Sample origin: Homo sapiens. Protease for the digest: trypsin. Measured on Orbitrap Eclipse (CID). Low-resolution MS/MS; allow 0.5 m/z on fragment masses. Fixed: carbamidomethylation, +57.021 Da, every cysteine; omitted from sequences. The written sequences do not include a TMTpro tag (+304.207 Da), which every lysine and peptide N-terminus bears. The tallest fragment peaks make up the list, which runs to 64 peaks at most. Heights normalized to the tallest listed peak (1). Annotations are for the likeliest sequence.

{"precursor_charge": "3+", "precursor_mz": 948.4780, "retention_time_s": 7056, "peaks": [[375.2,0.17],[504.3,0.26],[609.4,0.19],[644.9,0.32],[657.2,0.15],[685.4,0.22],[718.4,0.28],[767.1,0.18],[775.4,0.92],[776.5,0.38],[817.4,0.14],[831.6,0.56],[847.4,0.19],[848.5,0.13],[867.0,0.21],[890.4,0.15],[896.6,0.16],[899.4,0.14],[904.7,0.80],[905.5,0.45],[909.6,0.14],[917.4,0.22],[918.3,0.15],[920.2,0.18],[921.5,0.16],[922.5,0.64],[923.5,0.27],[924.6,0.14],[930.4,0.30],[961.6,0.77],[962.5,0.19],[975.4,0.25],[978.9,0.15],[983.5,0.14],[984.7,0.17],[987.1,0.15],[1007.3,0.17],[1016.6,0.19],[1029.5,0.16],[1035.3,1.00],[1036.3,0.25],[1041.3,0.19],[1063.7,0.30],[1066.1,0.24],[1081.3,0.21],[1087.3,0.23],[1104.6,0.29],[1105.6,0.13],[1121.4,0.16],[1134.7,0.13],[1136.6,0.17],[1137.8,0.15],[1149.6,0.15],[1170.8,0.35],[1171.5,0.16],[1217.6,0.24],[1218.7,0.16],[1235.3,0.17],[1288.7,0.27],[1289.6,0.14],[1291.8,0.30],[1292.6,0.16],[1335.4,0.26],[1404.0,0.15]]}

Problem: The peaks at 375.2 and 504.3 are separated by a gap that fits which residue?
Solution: Subtraction gives 129.1, which matches the residue mass of glutamate (E) (129.0).

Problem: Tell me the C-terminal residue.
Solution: Arginine (R)

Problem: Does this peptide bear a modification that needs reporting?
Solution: No, none.

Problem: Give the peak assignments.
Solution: 1035.3 -> y(18)^2+ or b(15)^2+ | 775.4 -> b(4) or y(7) | 904.7 -> b(13)^2+ | 961.6 -> b(14)^2+ | 922.5 -> y(8) | 831.6 -> b(12)^2+ | 1170.8 -> b(18)^2+ | 644.9 -> b(9)^2+ | 1063.7 -> b(16)^2+ | 1291.8 -> b(20)^2+ | 1104.6 -> b(7) | 718.4 -> y(6) | 923.5 -> y(8) isotope | 1288.7 -> b(9) | 504.3 -> y(4) | 1335.4 -> b(21)^2+ | 975.4 -> b(6) | 1217.6 -> b(8) | 767.1 -> b(11)^2+ | 1235.3 -> b(19)^2+ | 375.2 -> y(3) | 1218.7 -> b(8) isotope | 1289.6 -> b(9) isotope | 1105.6 -> b(7) isotope

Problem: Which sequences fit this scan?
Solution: LEDLEAELADEEFLFGDVELSR, 0.99

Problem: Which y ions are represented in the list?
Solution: y3, y4, y6 and y8.